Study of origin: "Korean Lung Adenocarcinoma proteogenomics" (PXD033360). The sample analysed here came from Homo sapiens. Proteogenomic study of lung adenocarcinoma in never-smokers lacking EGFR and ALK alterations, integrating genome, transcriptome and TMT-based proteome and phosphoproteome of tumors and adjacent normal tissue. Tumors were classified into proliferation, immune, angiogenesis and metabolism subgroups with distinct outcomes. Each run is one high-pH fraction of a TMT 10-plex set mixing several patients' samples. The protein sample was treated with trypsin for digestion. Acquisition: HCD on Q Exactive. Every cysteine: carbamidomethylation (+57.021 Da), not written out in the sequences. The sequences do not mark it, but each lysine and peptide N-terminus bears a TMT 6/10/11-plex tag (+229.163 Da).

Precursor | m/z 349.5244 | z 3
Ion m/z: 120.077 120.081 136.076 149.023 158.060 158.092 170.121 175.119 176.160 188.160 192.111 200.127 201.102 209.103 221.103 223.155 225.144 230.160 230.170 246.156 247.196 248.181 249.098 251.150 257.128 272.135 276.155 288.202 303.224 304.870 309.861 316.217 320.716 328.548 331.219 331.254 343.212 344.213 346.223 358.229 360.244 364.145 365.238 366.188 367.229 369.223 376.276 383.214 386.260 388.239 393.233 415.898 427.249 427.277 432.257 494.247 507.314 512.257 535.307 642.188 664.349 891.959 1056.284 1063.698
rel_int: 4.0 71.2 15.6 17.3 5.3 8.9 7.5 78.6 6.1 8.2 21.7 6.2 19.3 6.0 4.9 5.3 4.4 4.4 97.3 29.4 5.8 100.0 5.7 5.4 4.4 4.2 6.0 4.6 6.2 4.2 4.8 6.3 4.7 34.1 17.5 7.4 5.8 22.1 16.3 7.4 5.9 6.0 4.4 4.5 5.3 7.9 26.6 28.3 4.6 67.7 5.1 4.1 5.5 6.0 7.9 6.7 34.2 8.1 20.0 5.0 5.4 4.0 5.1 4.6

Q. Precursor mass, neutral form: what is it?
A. Applying (m/z − 1.00728) × 3 yields 1045.551 Da.

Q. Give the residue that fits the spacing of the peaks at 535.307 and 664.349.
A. The distance between the peaks is 129.042, which fits the residue mass of glutamate (E), 129.043.

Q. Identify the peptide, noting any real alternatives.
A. TGFEHAR
Match probability: 99%
Other candidates: none found

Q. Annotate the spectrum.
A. 120.081 [F immonium]; 158.092 [y1-17]; 175.119 [y1]; 192.111 [y3^2+]; 209.103 [internal HA]; 230.170 [whole tag]; 246.156 [y2]; 303.224 [a1]; 331.219 [b1]; 360.244 [a2]; 366.188 [y3-17]; 383.214 [y3]; 388.239 [b2]; 494.247 [y4-18]; 507.314 [a3]; 512.257 [y4]; 535.307 [b3]; 664.349 [b4]

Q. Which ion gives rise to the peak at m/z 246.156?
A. m/z 246.156 is due to y2, that is, the last 2 residues (AR), charge 1+.

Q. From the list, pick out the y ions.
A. y1, y2, y3 and y4.